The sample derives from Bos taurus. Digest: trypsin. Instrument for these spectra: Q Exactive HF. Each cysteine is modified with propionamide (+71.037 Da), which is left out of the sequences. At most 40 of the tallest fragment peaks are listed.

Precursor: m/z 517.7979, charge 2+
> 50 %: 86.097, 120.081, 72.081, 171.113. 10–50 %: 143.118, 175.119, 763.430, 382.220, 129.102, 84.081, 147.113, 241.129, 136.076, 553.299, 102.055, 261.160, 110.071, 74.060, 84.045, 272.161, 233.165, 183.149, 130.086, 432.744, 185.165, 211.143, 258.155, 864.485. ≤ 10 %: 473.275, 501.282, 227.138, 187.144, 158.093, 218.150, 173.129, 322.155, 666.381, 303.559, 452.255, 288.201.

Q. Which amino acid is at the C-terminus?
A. Lysine (K).

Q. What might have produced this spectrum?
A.
1. AVTPITSFAK (prob. 99%)

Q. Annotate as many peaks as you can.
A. 147.113 [y1], 218.150 [y2], 452.255 [y4], 553.299 [y5], 666.381 [y6], 763.430 [y7], 382.220 [y7(2+)], 864.485 [y8], 432.744 [y8(2+)], 171.113 [b2], 272.161 [b3], 129.102 [y1-H2O], 130.086 [y1-NH3], 473.275 [y9-H2O(2+)], 143.118 [a2], 183.149 [int(PI-CO)], 211.143 [int(PI)], 72.081 [immonium V], 74.060 [immonium T], 84.081 [immonium K-NH3], 86.097 [immonium L/I], 120.081 [immonium F]

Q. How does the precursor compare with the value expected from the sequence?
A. Calc. m/z 517.7977, error +0.4 ppm.

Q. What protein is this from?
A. DCC-interacting protein 13-beta (APPL2, Q1RMW4), residues 397 to 406.

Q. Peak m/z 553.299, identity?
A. Assignment for m/z 553.299: y5, i.e. the last 5 residues (TSFAK), charge 1+.

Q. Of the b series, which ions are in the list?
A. b2 and b3.